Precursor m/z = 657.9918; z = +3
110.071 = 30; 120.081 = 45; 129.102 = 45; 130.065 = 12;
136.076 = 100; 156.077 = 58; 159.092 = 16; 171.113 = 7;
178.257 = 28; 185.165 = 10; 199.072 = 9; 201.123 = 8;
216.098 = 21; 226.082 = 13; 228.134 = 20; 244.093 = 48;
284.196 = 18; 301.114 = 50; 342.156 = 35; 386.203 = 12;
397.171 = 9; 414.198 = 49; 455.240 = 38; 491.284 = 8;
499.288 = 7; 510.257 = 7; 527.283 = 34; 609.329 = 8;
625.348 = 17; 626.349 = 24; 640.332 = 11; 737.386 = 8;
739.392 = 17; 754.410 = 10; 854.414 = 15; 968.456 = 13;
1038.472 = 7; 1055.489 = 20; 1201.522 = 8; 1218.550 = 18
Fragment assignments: 110.071 is immonium H, 136.076 is immonium Y, 156.077 is y1, 159.092 is immonium W, 171.113 is internal GL, 216.098 is a2, 226.082 is b2-H2O, 228.134 is internal VQ, 244.093 is b2, 284.196 is internal GLI, 301.114 is b3, 342.156 is y2, 386.203 is a4, 397.171 is b4-NH3, 414.198 is b4, 455.240 is y3, 499.288 is a5, 510.257 is b5-NH3, 527.283 is b5, 609.329 is b6-NH3, 625.348 is y5, 626.349 is b6, 737.386 is b7-NH3, 739.392 is y6, 754.410 is b7, 854.414 is y7, 968.456 is y8, 1038.472 is y9-NH3, 1055.489 is y9, 1201.522 is y10-NH3, 1218.550 is y10
Best candidate: NEGLIVQYSNDNGILWH
Est. probability: 99%
Other contenders: -
Modified residues: none | Chemical formula: C88H130N24O28 | Error: +2.5 ppm | Intensity explained: 81% | Backbone bonds with an ion: 14 of 16 | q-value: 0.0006 | Organism: Homo sapiens | Order taken from the database: N1-E2, G13-I14

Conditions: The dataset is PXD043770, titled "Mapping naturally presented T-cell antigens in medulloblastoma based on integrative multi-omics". The sample was sourced from Homo sapiens. Sample details: material: brain tumor tissue; clinical group: medulloblastoma; extract: HLA class II immunoprecipitation (Tü39 and L243). The peptides were not produced by a protease digestion step. Which instrument and fragmentation? Orbitrap Fusion Lumos and HCD.